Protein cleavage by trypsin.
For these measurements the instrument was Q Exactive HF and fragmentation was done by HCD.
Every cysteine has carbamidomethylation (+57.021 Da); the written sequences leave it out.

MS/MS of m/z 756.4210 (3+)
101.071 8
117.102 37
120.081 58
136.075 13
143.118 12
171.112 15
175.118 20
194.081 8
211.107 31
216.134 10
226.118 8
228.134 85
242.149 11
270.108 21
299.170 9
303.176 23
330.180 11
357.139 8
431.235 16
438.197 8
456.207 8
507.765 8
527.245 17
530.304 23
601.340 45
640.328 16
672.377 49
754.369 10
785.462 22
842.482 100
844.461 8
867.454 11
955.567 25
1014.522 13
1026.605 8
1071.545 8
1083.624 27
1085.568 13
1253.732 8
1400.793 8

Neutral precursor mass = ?
Subtract 1.00728 from the m/z and multiply the result by 3: 2266.241 Da.

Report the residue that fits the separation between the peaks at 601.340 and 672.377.
A difference of 71.037 is observed; it matches alanine (A), residue mass 71.037.

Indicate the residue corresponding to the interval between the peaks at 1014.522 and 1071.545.
The residue matching the gap of 57.023 is glycine (G), residue mass 57.021.

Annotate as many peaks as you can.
{"y1+ +R": 175.118, "y3+ +GA": 303.176, "y4+ +Q": 431.235, "y5+ +V": 530.304, "y6+ +A": 601.340, "y7+ +A": 672.377, "y8+ +L": 785.462, "y9+ +G": 842.482, "y10+ +I": 955.567, "y11+ +A": 1026.605, "y12+ +G": 1083.624, "y14+ +GL": 1253.732, "y15+ +F": 1400.793, "b2+ +VQ": 228.134, "b8+": 754.369, "b9+ +I": 867.454, "b10+ +F": 1014.522, "b11+ +G": 1071.545, "b2-NH3+": 211.107, "int VA-CO": 143.118, "int VA": 171.112, "int QP": 226.118, "int LGA": 242.149, "int PGD": 270.108, "int AVQ": 299.170, "int PGDS": 357.139, "int PGDSV": 456.207, "int PGDSVA": 527.245, "imm(Q)": 101.071, "imm(F)": 120.081}

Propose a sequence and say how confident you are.
VQPGDSVAIFGLGAIGLAAVQGAR (almost certain)

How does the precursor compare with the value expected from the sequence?
Calc. m/z 756.4217, error -1.0 ppm.

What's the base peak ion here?
The peak at m/z 842.482 is the ion y9+, which here means the last 9 residues (GLAAVQGAR), charge 1+.

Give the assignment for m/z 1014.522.
The peak at m/z 1014.522 is the ion b10+, which here means the first 10 residues (VQPGDSVAIF), charge 1+.